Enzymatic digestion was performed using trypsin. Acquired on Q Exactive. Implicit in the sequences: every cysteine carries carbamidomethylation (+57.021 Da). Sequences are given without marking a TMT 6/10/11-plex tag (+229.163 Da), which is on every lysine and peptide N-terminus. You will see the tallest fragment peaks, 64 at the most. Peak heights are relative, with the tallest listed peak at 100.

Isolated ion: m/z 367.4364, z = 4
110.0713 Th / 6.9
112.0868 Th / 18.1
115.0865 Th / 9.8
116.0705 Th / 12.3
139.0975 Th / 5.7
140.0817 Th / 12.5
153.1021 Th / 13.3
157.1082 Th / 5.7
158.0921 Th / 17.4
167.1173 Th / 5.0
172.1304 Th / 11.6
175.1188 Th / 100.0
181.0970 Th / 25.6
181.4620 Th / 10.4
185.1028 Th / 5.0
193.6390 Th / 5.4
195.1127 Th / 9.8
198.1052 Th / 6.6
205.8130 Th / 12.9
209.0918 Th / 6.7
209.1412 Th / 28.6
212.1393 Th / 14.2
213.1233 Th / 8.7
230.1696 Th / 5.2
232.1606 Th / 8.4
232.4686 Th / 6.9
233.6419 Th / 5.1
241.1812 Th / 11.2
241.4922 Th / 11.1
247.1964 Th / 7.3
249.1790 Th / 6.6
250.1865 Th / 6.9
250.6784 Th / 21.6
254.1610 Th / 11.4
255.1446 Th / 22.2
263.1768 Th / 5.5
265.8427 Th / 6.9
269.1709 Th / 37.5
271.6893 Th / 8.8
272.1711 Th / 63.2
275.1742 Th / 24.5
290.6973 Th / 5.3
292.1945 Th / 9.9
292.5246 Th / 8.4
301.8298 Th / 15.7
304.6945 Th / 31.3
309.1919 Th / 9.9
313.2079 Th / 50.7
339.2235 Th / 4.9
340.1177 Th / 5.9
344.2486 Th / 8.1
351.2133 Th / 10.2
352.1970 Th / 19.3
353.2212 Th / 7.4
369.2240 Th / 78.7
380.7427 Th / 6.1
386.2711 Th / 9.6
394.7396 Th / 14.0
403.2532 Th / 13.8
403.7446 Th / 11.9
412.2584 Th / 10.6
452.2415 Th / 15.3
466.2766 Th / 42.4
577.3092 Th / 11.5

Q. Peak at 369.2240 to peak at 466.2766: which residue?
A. gap=97.0526; residue=proline (P); residue mass=97.0528

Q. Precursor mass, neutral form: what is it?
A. That works out to 1465.716 Da: (m/z − 1.00728) × 4.

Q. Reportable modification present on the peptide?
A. Yes. Modification entry: phosphorylation on T3 and phosphorylation on T5.

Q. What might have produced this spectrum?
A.
  RRT[+79.9663]PT[+79.9663]PPPR - very strong

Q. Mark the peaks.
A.
y1	175.1188
y3	369.2240
y2	272.1711
b3-H3PO4 2+	313.2079
y4	466.2766
y2-NH3	255.1446
y3-NH3	352.1970
immonium R-NH3	112.0868
y1-NH3	158.0921
b5-H3PO4 2+	452.2415
y2-H2O	254.1610
b2 3+	181.4620
y3-H2O	351.2133
int(PP)	195.1127
b1	386.2711
b2 2+	271.6893
y1-H2O	157.1082
b2-NH3 2+	263.1768
b1 2+	193.6390
tag ion	230.1696
y4 2+	233.6419
int(PP-CO)	167.1173

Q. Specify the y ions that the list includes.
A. y1, y2, y3 and y4.

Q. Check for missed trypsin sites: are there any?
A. 2 left uncut: after R1 and R2.

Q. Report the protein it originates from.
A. Serine/arginine repetitive matrix protein 1 (SRRM1, Q8IYB3), residues 570 to 578.

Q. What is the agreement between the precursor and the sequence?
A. The theoretical value, m/z 367.4363, yields a relative error of +0.4 ppm.